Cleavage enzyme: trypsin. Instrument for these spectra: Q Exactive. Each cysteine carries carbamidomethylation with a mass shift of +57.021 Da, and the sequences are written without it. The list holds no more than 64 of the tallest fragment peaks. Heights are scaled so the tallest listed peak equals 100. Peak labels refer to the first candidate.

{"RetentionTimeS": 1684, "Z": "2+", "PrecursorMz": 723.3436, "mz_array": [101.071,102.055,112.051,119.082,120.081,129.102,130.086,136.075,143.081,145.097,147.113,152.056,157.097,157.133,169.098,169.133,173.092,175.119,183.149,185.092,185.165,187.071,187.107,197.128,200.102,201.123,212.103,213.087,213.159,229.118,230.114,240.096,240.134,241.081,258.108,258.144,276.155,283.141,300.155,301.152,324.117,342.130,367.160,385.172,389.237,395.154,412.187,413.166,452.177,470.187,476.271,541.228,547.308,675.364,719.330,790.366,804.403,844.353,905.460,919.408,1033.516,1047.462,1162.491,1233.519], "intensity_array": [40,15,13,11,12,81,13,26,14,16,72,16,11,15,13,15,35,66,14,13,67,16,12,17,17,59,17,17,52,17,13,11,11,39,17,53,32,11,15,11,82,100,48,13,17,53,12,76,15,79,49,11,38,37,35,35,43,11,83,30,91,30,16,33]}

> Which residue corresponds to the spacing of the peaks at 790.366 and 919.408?
Between the peaks lies a gap of 129.042, matching glutamate (E), for which the residue mass is 129.043.

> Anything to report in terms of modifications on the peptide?
None to report.

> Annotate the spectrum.
y1 at 175.12; y7 at 719.33; y8 at 790.37; y9 at 919.41; y11 at 1047.46; y12 at 1162.49; y13 at 1233.52; b2 at 213.16; a2 at 185.17; immonium E at 102.06

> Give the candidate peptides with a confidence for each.
1. VLADGAEAATGEADR	probable, 90%

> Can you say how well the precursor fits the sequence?
The deviation from the calculated m/z of 723.3470 is -4.7 ppm.

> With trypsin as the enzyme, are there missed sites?
None were missed.